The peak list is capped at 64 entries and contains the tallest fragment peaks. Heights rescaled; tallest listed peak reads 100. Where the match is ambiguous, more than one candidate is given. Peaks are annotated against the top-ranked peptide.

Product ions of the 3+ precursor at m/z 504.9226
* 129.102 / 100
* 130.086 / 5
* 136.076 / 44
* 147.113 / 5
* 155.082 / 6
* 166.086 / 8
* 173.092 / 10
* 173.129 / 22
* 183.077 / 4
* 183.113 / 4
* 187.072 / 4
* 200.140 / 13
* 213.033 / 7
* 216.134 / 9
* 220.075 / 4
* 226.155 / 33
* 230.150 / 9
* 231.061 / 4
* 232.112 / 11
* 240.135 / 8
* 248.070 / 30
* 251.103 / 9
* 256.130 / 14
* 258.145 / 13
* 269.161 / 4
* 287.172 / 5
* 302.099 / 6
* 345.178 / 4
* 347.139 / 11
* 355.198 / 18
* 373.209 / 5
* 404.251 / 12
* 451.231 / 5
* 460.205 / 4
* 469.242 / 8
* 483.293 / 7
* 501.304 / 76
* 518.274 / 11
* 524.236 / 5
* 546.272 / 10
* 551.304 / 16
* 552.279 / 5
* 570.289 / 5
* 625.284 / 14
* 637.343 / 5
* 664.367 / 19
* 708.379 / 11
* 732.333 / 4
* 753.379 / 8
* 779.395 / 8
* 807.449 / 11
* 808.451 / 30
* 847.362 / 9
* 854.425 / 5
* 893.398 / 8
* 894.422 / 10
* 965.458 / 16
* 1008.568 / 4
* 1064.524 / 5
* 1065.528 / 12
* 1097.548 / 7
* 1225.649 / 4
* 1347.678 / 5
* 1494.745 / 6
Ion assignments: y1 (166.09), y4 (524.24), y5 (625.28), y6 (753.38), y7 (854.43), y10 (1097.55), y11 (1225.65), b13 (1347.68), b2-18 (183.08), b5-18 (469.24), b6-18 (570.29), a2 (173.09)
Likeliest peptide: EASKATATKTKDDF 90%
Modifications: none
Molecular formula: C64H105N17O25
Precursor mass error: -0.5 ppm
Intensity explained: 10%
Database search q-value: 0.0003

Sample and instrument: The sample comes from Caenorhabditis elegans. The study asks whether the disordered C-terminal domain of the synaptonemal complex protein SYP-4 carries phosphorylation sites that regulate meiotic crossovers in C. elegans. HA-tagged SYP-4 was immunoprecipitated from meiotic nuclei of synchronised young adults (three biological replicates; two trypsin-digested, one chymotrypsin-digested) and analysed for phosphosites. There are no treatment or genotype comparisons. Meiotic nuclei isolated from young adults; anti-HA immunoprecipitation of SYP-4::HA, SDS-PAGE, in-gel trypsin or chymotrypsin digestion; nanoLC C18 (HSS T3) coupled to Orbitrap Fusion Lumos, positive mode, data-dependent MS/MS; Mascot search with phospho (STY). Digestion enzyme: chymotrypsin.